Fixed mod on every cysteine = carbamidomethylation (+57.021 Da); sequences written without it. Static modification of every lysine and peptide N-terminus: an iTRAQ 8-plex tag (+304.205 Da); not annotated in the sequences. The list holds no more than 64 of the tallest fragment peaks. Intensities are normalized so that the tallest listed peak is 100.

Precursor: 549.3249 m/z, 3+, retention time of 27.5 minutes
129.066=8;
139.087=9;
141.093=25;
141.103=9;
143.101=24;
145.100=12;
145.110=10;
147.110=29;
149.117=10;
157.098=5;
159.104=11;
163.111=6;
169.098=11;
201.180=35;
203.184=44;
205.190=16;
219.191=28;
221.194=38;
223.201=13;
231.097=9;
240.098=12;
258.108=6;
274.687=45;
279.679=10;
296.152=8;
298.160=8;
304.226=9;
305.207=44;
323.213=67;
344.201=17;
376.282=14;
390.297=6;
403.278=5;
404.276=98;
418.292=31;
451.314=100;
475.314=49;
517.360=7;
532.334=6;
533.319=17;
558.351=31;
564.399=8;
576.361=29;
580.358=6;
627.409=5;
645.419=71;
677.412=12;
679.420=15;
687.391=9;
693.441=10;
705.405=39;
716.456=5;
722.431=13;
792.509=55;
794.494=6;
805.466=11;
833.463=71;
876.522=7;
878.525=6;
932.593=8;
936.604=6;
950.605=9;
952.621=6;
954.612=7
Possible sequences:
- VATEQPAPPK: 99%
Formula: C60[13C]14H124N18[15N]2O21
Theoretical neutral mass: 1644.9660 Da
Mass error: -8.0 ppm
Backbone bonds with an ion: 9 of 9
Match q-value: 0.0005
Order not fixed by the main ion series: none
Matched peaks: 141.103 internal-PA-CO, 169.098 internal-PA, 231.097 internal-TE, 240.098 internal-EQ-H2O, 258.108 internal-EQ, 274.687 y2++, 323.213 y3++, 376.282 a1, 404.276 b1, 451.314 y1, 475.314 b2, 558.351 b3-H2O, 576.361 b3, 627.409 y3-H2O, 645.419 y3, 677.412 a4, 687.391 b4-H2O, 705.405 b4, 716.456 y4, 805.466 a5, 833.463 b5

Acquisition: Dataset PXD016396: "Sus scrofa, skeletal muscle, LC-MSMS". The sample material stems from Sus scrofa domesticus. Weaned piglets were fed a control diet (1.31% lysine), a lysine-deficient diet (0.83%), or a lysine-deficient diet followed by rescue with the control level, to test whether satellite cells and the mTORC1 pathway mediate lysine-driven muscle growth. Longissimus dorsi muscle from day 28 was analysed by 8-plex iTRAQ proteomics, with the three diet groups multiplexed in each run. The sample: run type: fraction series; strain: Duroc x Landrace x Large White crossbred; material: longissimus dorsi skeletal muscle; multiplexed diets: control (1.31% lysine), lysine deficiency (0.83% lysine), lysine rescue, pooled reference; fraction: 10. Digestion enzyme: trypsin. Fragmentation by HCD; spectra measured on Orbitrap Fusion.